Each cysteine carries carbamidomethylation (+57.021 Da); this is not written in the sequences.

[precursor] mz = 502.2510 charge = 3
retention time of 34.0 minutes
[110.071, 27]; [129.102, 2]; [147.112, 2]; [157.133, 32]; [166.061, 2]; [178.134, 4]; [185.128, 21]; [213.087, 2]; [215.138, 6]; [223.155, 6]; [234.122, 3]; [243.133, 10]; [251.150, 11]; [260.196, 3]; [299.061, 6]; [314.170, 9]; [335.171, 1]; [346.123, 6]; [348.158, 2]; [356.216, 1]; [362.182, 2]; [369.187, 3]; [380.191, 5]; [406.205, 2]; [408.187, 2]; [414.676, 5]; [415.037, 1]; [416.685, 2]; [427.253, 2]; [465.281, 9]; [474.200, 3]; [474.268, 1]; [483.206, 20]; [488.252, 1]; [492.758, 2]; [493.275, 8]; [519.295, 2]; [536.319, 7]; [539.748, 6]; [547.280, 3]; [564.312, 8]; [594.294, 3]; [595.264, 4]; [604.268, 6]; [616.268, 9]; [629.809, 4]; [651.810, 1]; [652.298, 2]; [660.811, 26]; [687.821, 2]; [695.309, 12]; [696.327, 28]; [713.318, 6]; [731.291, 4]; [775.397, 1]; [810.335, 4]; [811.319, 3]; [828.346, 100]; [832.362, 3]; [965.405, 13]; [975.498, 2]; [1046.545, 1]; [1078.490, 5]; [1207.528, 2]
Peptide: LALQ(+0.98)LHPDRNPDD - 99%
Mods: deamidation on Q4; Formula: C64H101N19O23; Theoretical neutral mass: 1503.7318 Da; Error: -0.4 ppm; Bonds covered: 9 of 12; From protein: DnaJ homolog subfamily B member 11 (DNAJB11, Q9UBS4); Taxon: Homo sapiens; Observed mass: 1503.731 Da
Fragment assignments: y3 at 346.12; y5 at 616.27; y6 at 731.29; y7 at 828.35; y7++ at 414.68; y8 at 965.41; y8++ at 483.21; y9 at 1078.49; y9++ at 539.75; y10 at 1207.53; y10++ at 604.27; y11++ at 660.81; y12++ at 696.33; b2 at 185.13; b4 at 427.25; y7-H2O at 810.34; y7-NH3 at 811.32; y8-H2O++ at 474.20; y10-H2O++ at 595.26; y11-H2O++ at 651.81; y11-NH3++ at 652.30; y12-NH3++ at 687.82; a2 at 157.13; internal PD at 213.09; internal LQ(+0.98)-CO at 215.14; internal LH-CO at 223.16; internal LQ(+0.98) at 243.13; internal LH at 251.15; internal ALQ(+0.98) at 314.17; internal LQ(+0.98)L at 356.22; internal PDR at 369.19; internal Q(+0.98)LH at 380.19; internal LQ(+0.98)LH at 493.28; internal PDRNPD at 695.31; imm. H at 110.07

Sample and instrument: The sample is from Homo sapiens. Fragmentation by HCD.